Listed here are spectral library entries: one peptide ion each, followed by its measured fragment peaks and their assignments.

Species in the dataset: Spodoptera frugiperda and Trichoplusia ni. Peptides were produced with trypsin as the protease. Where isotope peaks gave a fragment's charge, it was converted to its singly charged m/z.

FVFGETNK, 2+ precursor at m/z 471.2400
{120.081, 75} <imm(F)>, {129.103, 10} <y1-H2O>, {130.086, 2} <y1-NH3>, {136.076, 2}
{147.113, 5} <y1>, {175.118, 2}, {185.165, 10}, {188.101, 1} <internal TN-CO>
{195.710, 1}, {197.130, 1}, {205.097, 2} <internal FG>, {213.160, 8}
{216.098, 1} <internal TN>, {219.149, 78} <a2>, {226.117, 3}, {243.137, 1}
{245.116, 1}, {247.144, 17} <b2>, {259.093, 3}, {261.155, 10} <y2>
{327.165, 2}, {334.140, 4} <internal FGE>, {345.179, 2} <y3-NH3>, {357.356, 1}
{362.204, 16} <y3>, {387.002, 1}, {417.177, 3}, {435.189, 2} <internal FGET>
{491.248, 2} <y4>, {513.228, 2}, {530.261, 1} <y5-H2O>, {531.232, 2} <y5-NH3>
{548.269, 21} <y5>, {549.252, 2}, {677.323, 5} <y6-H2O>, {678.311, 5} <y6-NH3>
{695.335, 100} <y6>, {742.385, 2}, {794.400, 7} <y7>
Certainty: 99%

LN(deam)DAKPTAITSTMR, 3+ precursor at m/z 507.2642
{122.325, 2}, {129.103, 42}, {129.273, 2}, {143.118, 7}
{146.386, 3}, {147.113, 4}, {160.932, 3}, {167.056, 3}
{175.119, 6} <y1>, {183.113, 4}, {200.140, 4} <internal AK>, {201.123, 7} <a2>
{219.268, 3}, {227.066, 3}, {228.134, 4}, {229.118, 7} <b2>
{239.094, 4}, {240.406, 4}, {277.412, 3}, {278.596, 3}
{287.550, 3}, {299.063, 4}, {300.062, 5}, {301.060, 21}
{303.056, 6}, {361.025, 5}, {369.716, 12}, {383.231, 4} <internal PTAI>
{407.207, 13} <y3>, {415.177, 3} <b4>, {419.033, 14}, {420.996, 11}
{489.256, 6} <y9(2+)>, {494.240, 33} <y4>, {595.286, 78} <y5>, {597.776, 4}
{692.306, 4}, {703.854, 12} <y13(2+)>, {708.373, 5} <y6>, {715.357, 4}
{738.431, 13}, {794.398, 4} <b8-H2O>, {812.418, 41} <b8>, {842.403, 12}
{977.510, 100} <y9>
Certainty: 95%